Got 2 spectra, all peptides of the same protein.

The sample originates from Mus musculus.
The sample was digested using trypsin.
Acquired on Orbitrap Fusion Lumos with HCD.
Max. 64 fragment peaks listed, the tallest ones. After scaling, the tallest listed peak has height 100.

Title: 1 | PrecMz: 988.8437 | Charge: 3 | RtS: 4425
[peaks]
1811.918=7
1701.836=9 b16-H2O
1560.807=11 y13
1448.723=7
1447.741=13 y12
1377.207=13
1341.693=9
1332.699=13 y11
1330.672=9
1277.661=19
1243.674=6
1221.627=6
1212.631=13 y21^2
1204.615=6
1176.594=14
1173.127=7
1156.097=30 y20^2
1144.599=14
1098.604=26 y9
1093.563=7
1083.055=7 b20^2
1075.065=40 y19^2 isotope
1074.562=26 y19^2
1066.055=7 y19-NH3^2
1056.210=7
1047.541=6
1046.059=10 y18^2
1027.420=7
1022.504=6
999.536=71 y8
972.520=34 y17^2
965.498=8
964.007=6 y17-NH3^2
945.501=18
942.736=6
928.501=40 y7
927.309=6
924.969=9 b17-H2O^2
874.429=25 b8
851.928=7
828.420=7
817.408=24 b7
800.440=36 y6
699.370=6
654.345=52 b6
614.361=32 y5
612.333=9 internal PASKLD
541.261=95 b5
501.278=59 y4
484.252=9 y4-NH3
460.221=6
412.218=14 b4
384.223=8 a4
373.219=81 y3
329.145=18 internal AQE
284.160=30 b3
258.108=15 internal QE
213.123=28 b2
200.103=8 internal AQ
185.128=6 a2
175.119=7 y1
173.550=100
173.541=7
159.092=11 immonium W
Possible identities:
1) (+42.01)-AVAQELYGFPASKLDSFVAQWLQPTR	very strong, 99%

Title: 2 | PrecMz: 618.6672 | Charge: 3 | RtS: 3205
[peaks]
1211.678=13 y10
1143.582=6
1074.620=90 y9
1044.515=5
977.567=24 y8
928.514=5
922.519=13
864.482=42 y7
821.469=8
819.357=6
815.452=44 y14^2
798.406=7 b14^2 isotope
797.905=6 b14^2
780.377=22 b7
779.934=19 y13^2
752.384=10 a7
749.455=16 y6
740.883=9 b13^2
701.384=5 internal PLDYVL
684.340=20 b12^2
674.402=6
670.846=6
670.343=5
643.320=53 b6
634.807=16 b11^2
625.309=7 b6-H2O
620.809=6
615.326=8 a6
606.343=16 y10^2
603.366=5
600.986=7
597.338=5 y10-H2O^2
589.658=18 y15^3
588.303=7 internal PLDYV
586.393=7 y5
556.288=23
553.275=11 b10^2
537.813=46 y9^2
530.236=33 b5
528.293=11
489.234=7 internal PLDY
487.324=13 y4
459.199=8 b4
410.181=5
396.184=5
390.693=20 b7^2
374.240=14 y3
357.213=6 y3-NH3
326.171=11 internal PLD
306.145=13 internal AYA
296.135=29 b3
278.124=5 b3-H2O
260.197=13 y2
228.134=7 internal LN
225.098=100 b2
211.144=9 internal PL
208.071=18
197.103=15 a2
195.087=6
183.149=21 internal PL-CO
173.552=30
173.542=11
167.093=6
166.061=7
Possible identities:
1) SHAYAIHPLDYVLNLK	very strong, 99%

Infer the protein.
2'-5'-oligoadenylate synthase-like protein 1 (Oasl1, Q8VI94).

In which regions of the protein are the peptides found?
AVAQELYGFPASKLDSFVAQWLQPTR (2-27), SHAYAIHPLDYVLNLK (441-456).

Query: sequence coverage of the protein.
Sequence coverage is 8% (42 of 511 residues).